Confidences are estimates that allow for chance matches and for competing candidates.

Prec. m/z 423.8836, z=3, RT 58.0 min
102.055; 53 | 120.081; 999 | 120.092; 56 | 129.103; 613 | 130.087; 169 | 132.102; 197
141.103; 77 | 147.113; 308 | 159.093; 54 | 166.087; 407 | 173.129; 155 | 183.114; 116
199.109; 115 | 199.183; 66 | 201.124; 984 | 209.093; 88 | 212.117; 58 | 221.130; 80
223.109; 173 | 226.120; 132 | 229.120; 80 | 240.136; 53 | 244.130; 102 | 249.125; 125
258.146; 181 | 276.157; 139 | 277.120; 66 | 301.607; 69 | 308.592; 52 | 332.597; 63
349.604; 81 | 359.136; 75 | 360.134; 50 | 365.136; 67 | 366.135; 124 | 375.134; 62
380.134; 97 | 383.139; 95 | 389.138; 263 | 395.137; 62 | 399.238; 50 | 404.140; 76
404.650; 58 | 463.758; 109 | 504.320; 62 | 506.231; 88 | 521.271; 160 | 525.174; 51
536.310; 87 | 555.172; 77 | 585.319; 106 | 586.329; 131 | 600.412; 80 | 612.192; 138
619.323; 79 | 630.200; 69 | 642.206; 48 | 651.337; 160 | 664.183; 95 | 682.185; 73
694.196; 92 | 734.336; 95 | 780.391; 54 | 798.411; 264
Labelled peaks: 120.081: immonium F | 201.124: a_2 | 129.103: y_1-H2O | 147.113: y_1 | 798.411: y_6 | 258.146: y_2-H2O | 130.087: y_1-NH3 | 521.271: y_8++ | 651.337: y_5 | 276.157: y_2 | 249.125: FE-CO internal | 463.758: y_7++ | 244.130: DK internal | 734.336: b_6 | 506.231: DKFD internal | 536.310: y_4 | 229.120: b_2 | 619.323: b_5 | 277.120: FE internal | 212.117: y_3++ | 780.391: y_6-H2O | 102.055: immonium E
Top hit: DLDKFDIFEK
Certainty: almost certain, 99%
PTMs: none
Molecular formula: C59H88N12O19
Precursor error: +0.1 ppm
Intensity explained: 55%
Backbone bonds with an ion: 8 of 9
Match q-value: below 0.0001
Protein match: Uncharacterized protein ANR2 (ANR2, P36090)
Location: 175-184
Protein's organism: Saccharomyces cerevisiae
Observed mass: 1268.629 Da
Order not fixed by the main ion series: D1-L2

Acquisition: The biological material was derived from Saccharomyces cerevisiae. Conditions of this sample: material: mitochondria; method: Orbitrap Exploris 480, DDA positive mode. Proteins were digested with trypsin.